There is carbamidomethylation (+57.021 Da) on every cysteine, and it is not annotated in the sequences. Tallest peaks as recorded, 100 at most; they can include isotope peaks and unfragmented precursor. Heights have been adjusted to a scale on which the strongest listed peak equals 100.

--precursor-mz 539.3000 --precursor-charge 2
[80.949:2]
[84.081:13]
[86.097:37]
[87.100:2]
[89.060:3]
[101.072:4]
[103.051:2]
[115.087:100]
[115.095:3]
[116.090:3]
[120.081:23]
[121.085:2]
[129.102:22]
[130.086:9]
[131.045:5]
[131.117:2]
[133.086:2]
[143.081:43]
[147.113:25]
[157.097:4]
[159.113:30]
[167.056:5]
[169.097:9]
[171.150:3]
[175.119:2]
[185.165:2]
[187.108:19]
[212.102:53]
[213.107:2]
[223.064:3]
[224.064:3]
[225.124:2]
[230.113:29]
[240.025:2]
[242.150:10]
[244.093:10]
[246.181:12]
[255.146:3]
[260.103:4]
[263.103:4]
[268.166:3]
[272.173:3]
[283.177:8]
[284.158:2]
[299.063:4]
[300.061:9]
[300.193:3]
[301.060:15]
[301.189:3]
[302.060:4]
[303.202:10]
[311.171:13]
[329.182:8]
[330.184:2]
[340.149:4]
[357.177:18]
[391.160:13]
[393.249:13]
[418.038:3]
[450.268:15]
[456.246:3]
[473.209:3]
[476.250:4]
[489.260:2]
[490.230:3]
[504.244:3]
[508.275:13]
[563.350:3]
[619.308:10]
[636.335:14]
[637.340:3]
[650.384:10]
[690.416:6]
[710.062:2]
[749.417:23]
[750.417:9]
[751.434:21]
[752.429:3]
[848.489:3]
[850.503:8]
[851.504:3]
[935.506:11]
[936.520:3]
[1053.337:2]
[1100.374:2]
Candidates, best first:
- [Carbamyl]-VSVIQDFVK [confident, 99%]
Formula: C49H80N12O15; Calculated monoisotopic mass: 1076.5866 Da; Mass error: -1.1 ppm; Matched intensity: 74%; Protein: CGG triplet repeat-binding protein 1 (CGGBP1, Q9UFW8); Protein positions: 101-109
Fragment annotation:
147.113 y1 +K
246.181 y2 +V
393.249 y3 +F
508.275 y4 +D
636.335 y5 +Q
749.417 y6 +I
848.489 y7 +V
143.081 b1 +[Carbamyl]-V
230.113 b2 +S
329.182 b3 +V
129.102 y1-18
130.086 y1-17
619.308 y5-17
212.102 b2-18
311.171 b3-18
115.087 a1
301.189 a3
159.113 internal-SV-28
169.097 internal-SV-18
187.108 internal-SV
242.150 internal-IQ
244.093 internal-QD
263.103 internal-DF
300.193 internal-SVI
357.177 internal-IQD
391.160 internal-QDF
456.246 internal-VIQD
490.230 internal-QDFV
504.244 internal-IQDF
84.081 immonium K-17
86.097 immonium L/I
101.072 immonium Q
120.081 immonium F
87.100 immonium L/I+i
116.090 a1+i
121.085 immonium F+i
213.107 b2-18+i
330.184 b3+i
637.340 y5+i
750.417 y6+i

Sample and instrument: The sample material stems from Homo sapiens. Recorded for this sample: material: lung tissue; clinical group: lung squamous cell carcinoma tumor; method: label-free LC-MS/MS, Q Exactive, basic reversed-phase fractionation; fraction: bRPLC fraction 12. Peptides were generated by digestion with trypsin. Frag. method: HCD.